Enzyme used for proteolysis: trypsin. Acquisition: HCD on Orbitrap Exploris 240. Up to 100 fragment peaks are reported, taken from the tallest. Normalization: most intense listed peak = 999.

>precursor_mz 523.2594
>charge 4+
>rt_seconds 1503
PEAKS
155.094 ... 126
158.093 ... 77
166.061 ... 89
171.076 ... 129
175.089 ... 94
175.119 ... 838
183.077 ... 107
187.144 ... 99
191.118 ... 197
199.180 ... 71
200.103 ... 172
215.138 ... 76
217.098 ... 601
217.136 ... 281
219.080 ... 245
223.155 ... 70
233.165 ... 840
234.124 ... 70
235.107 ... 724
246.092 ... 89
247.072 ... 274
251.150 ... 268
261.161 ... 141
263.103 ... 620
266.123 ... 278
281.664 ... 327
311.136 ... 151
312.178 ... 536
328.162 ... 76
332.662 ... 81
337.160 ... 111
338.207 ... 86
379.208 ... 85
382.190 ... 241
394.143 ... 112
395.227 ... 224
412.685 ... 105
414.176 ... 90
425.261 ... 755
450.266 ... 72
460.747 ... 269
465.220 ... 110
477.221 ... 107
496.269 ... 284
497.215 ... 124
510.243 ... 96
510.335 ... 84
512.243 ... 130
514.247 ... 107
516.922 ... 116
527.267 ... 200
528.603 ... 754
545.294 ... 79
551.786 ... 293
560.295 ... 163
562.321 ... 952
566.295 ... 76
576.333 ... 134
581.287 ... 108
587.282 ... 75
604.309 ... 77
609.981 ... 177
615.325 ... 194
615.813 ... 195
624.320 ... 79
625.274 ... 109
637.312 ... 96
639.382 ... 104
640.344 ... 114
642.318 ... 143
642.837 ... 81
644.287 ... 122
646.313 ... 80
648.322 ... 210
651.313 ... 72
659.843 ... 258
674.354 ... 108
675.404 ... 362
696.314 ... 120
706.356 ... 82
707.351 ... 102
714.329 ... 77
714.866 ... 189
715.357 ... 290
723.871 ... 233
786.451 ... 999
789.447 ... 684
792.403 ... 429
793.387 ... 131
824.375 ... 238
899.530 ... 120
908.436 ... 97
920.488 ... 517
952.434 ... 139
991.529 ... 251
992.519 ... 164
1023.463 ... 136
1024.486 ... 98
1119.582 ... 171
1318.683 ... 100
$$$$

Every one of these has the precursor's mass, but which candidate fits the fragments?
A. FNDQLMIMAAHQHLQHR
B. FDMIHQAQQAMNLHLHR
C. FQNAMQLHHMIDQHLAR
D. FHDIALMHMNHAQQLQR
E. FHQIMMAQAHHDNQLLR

B

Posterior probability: 99%
Peak identities: 158.09 (y1-17) | 175.12 (y1) | 200.10 (int. QA) | 223.16 (int. IH-28) | 235.11 (a2) | 246.09 (int. MN) | 251.15 (int. IH) | 263.10 (b2) | 266.12 (int. HQ) | 281.66 (y4^2) | 312.18 (y2) | 328.16 (int. QAQ) | 337.16 (int. HQA) | 338.21 (y5^2) | 379.21 (int. IHQ) | 382.19 (int. MIH) | 394.14 (b3) | 395.23 (y6^2) | 425.26 (y3) | 460.75 (y7^2) | 465.22 (int. HQAQ) | 477.22 (b8-18^2) | 496.27 (y8^2) | 497.22 (int. DMIH) | 528.60 (y13^3) | 545.29 (y4-17) | 551.79 (y9-17^2) | 560.30 (y9^2) | 562.32 (y4) | 566.30 (y14^3) | 609.98 (y15^3) | 615.81 (y10-17^2) | 624.32 (y10^2) | 644.29 (b5) | 648.32 (y16^3) | 659.84 (y11^2) | 675.40 (y5) | 715.36 (y12-17^2) | 723.87 (y12^2) | 789.45 (y6) | 792.40 (y13^2) | 824.38 (b14-18^2) | 920.49 (y7) | 991.53 (y8) | 1119.58 (y9) | 1318.68 (y11)